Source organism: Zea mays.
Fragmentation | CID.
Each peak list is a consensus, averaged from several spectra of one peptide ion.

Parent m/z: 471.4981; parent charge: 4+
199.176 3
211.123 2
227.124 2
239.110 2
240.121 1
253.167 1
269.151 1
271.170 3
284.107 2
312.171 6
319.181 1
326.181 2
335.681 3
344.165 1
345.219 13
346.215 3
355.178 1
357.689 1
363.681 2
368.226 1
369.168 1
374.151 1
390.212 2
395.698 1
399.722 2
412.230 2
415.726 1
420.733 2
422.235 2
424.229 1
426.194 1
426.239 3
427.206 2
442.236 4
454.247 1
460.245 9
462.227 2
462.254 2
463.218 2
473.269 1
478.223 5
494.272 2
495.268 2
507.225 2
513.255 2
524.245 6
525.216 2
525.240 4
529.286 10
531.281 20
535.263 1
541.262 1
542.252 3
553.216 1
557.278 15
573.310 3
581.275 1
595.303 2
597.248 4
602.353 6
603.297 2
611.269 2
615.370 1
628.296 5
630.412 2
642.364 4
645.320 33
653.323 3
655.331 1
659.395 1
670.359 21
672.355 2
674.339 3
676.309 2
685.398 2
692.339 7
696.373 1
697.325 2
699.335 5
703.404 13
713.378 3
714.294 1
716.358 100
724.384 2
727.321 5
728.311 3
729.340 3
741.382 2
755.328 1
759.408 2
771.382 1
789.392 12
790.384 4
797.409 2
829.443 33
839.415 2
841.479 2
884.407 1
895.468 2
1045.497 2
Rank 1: ARPTMLPAGAGAPPAPDHR
Probability correct: 0.99
Competing matches: none in contention
Formula: C81H131N27O23S
Calculated monoisotopic mass: 1881.9632 Da
Explained intensity: 24%
Bonds covered: 11 of 18
Fragment annotation:
mz,ion
211.12,b2-NH3+
312.17,y2+
335.68,b6++
426.24,b4+
427.21,y3+
507.23,y4-NH3+
524.25,y4+
525.24,y4+ M+1
529.29,a5+
557.28,b5+
595.30,y5+
642.36,a6+
653.32,b6-NH3+
655.33,y14-NH3++
670.36,b6+
674.34,y6-H2O+
692.34,y6+
729.34,y15++
771.38,y7-H2O+
789.39,y7+
790.38,y7+ M+1
895.47,b9+
1045.50,y11+